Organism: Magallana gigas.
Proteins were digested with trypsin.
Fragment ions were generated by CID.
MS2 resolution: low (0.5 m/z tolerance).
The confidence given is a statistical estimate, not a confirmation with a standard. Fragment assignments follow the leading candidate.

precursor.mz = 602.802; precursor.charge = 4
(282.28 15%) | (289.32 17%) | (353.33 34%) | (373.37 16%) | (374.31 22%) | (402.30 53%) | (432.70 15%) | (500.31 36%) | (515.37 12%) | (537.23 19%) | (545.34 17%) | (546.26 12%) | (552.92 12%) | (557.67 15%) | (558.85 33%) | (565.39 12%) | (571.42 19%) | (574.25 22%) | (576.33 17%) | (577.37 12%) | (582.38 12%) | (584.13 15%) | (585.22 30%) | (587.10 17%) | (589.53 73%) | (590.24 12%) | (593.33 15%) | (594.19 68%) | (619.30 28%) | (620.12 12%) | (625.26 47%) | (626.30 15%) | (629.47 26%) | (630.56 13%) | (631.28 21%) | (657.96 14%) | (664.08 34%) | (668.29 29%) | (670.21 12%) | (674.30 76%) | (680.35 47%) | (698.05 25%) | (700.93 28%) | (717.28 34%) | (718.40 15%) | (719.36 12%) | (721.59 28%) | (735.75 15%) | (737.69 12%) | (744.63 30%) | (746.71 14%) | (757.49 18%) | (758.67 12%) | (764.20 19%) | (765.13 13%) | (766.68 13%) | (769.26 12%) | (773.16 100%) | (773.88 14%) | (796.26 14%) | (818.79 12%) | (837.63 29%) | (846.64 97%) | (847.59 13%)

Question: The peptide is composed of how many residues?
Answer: Length: 22 residues.

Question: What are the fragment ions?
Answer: 289.32 is y(2); 402.30 is y(3); 515.37 is y(4); 629.47 is y(5); 757.49 is y(6); 700.93 is y(12)(2+); 744.63 is y(13)(2+); 773.16 is y(14)(2+); 846.64 is y(15)(2+); 589.53 is b(6); 717.28 is b(7); 500.31 is b(5)-18; 630.56 is y(5) M+1; 718.40 is b(7) M+1

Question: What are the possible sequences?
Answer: EVAAFAQFGSDLDQATQNLLNR
Match probability: 99%
Runners-up: none in contention

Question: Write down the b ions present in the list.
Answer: b6 and b7.

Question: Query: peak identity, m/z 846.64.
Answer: Identity of m/z 846.64: y(15)(2+) - the last 15 residues (FGSDLDQATQNLLNR), charge 2+.

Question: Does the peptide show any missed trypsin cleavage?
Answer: Count: 0.

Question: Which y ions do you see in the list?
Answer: y2, y3, y4, y5, y6, y12, y13, y14 and y15.